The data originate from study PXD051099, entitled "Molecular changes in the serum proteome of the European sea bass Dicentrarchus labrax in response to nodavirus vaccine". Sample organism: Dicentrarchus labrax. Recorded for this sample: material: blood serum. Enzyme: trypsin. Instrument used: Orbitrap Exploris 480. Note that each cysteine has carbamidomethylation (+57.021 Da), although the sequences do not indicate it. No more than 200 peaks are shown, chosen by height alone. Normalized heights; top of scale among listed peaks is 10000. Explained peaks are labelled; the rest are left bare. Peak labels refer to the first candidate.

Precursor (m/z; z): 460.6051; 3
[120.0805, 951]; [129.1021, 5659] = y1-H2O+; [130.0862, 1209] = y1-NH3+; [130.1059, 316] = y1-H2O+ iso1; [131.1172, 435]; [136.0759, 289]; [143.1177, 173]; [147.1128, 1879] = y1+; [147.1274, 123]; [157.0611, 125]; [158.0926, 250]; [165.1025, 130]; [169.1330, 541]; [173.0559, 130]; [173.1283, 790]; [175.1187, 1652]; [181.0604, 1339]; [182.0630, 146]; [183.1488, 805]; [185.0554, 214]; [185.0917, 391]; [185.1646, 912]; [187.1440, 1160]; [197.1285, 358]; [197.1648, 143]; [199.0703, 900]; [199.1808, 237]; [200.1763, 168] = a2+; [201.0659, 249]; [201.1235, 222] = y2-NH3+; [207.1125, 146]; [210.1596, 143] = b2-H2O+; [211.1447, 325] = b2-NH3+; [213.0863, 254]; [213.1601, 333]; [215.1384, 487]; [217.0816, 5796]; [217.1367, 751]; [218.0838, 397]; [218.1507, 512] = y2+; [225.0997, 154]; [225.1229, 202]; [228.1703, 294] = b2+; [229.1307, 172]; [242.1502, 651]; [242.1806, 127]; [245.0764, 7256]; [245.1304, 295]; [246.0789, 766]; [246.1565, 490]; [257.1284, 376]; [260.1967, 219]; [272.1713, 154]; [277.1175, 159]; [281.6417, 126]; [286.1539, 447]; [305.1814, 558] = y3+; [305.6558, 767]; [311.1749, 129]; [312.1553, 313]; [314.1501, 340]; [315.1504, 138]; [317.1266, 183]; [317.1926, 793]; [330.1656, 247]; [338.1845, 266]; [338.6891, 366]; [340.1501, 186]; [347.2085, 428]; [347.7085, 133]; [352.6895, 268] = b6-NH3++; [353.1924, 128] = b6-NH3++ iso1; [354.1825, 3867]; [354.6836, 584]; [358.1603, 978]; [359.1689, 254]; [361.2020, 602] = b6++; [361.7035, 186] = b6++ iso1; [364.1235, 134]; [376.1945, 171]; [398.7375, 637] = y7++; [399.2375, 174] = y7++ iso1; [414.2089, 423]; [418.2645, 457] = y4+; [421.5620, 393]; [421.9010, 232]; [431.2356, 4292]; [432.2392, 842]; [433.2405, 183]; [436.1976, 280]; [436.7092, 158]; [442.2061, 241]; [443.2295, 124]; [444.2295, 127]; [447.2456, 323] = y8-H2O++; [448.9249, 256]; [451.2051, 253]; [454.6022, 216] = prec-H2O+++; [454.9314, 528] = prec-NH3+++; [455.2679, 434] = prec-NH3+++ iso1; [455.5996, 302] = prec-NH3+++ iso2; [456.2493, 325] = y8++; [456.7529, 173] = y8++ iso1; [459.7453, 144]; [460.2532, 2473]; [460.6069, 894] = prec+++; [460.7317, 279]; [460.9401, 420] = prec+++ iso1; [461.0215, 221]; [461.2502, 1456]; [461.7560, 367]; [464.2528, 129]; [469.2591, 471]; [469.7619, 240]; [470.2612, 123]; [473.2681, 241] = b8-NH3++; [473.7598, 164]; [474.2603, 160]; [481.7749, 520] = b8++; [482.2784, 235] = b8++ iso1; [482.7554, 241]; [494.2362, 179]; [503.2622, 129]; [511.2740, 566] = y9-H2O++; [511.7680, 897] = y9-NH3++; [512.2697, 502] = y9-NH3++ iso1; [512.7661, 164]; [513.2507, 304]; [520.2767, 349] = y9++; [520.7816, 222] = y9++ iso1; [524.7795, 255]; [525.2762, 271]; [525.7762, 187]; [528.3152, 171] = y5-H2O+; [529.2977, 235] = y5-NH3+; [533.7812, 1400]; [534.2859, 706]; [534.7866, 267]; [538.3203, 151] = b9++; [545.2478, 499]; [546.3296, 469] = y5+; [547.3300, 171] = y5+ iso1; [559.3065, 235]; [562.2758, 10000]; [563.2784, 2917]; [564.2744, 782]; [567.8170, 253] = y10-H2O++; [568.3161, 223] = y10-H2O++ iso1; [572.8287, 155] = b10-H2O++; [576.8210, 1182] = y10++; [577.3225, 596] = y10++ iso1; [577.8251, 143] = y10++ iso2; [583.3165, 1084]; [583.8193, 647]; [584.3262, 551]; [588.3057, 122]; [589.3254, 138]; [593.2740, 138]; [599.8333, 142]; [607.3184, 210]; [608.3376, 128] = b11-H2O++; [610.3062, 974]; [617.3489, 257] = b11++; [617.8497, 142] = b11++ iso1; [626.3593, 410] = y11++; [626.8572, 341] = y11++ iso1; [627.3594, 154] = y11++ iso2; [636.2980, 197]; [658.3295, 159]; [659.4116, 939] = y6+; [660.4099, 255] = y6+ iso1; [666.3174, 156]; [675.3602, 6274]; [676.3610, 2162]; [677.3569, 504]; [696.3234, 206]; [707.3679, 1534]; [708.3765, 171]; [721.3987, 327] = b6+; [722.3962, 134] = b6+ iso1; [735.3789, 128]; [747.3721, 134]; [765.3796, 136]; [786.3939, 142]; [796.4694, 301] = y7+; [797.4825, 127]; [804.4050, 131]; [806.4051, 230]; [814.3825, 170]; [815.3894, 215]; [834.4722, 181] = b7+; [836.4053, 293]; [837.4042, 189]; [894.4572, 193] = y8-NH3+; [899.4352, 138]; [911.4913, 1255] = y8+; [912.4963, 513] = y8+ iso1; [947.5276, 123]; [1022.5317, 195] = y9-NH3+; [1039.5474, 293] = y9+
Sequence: KVLQDHLQLSAK (almost certain)
Calculated mass: 1378.7932 Da
Mass error: +0.2 ppm
Backbone bonds with an ion: 11 of 11
Organism: Dicentrarchus labrax
Stretches of unproven order: none